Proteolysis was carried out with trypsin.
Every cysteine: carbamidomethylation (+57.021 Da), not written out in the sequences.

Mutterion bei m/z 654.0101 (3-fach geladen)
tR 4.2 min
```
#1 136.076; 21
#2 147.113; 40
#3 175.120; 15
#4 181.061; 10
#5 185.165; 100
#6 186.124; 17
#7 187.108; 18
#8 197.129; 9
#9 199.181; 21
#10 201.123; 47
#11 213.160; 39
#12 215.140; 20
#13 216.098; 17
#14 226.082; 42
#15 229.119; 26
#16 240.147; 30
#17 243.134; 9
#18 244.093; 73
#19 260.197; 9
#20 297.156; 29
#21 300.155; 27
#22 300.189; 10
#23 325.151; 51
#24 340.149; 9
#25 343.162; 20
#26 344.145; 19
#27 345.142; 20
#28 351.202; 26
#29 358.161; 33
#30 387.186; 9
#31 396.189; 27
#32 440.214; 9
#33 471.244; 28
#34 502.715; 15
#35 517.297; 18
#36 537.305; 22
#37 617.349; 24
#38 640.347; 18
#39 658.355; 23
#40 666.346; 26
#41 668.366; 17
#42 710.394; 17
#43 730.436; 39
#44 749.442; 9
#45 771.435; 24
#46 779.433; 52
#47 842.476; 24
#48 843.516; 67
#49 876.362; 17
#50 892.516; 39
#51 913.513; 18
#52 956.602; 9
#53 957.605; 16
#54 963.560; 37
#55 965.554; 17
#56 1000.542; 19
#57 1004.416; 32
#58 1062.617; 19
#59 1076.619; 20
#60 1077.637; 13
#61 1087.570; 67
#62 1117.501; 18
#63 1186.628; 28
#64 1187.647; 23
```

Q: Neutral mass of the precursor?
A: From (m/z − 1.00728) × 3 we get 1959.008 Da.

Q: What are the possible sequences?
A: VSHGHNEDQILLDELLK, high

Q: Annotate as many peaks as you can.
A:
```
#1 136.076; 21 [unknown]
#2 147.113; 40 [y1]
#3 175.120; 15 [unknown]
#4 181.061; 10 [unknown]
#5 185.165; 100 [unknown]
#6 186.124; 17 [unknown]
#7 187.108; 18 [b2]
#8 197.129; 9 [unknown]
#9 199.181; 21 [unknown]
#10 201.123; 47 [unknown]
#11 213.160; 39 [unknown]
#12 215.140; 20 [unknown]
#13 216.098; 17 [unknown]
#14 226.082; 42 [unknown]
#15 229.119; 26 [unknown]
#16 240.147; 30 [unknown]
#17 243.134; 9 [unknown]
#18 244.093; 73 [unknown]
#19 260.197; 9 [y2]
#20 297.156; 29 [unknown]
#21 300.155; 27 [unknown]
#22 300.189; 10 [unknown]
#23 325.151; 51 [unknown]
#24 340.149; 9 [unknown]
#25 343.162; 20 [unknown]
#26 344.145; 19 [unknown]
#27 345.142; 20 [unknown]
#28 351.202; 26 [unknown]
#29 358.161; 33 [unknown]
#30 387.186; 9 [unknown]
#31 396.189; 27 [unknown]
#32 440.214; 9 [unknown]
#33 471.244; 28 [unknown]
#34 502.715; 15 [b9^2]
#35 517.297; 18 [unknown]
#36 537.305; 22 [unknown]
#37 617.349; 24 [y5]
#38 640.347; 18 [unknown]
#39 658.355; 23 [unknown]
#40 666.346; 26 [unknown]
#41 668.366; 17 [unknown]
#42 710.394; 17 [unknown]
#43 730.436; 39 [y6]
#44 749.442; 9 [unknown]
#45 771.435; 24 [unknown]
#46 779.433; 52 [unknown]
#47 842.476; 24 [unknown]
#48 843.516; 67 [y7]
#49 876.362; 17 [b8]
#50 892.516; 39 [unknown]
#51 913.513; 18 [unknown]
#52 956.602; 9 [y8]
#53 957.605; 16 [unknown]
#54 963.560; 37 [unknown]
#55 965.554; 17 [unknown]
#56 1000.542; 19 [unknown]
#57 1004.416; 32 [b9]
#58 1062.617; 19 [unknown]
#59 1076.619; 20 [unknown]
#60 1077.637; 13 [unknown]
#61 1087.570; 67 [unknown]
#62 1117.501; 18 [b10]
#63 1186.628; 28 [unknown]
#64 1187.647; 23 [unknown]
```

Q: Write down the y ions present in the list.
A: y1, y2, y5, y6, y7 and y8.

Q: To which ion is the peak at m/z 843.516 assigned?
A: The ion observed at m/z 843.516 is y7. It represents the last 7 residues (LLDELLK), charge 1+.

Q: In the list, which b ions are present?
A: b2, b8, b9 and b10.

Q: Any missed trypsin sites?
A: Missed cleavages: none.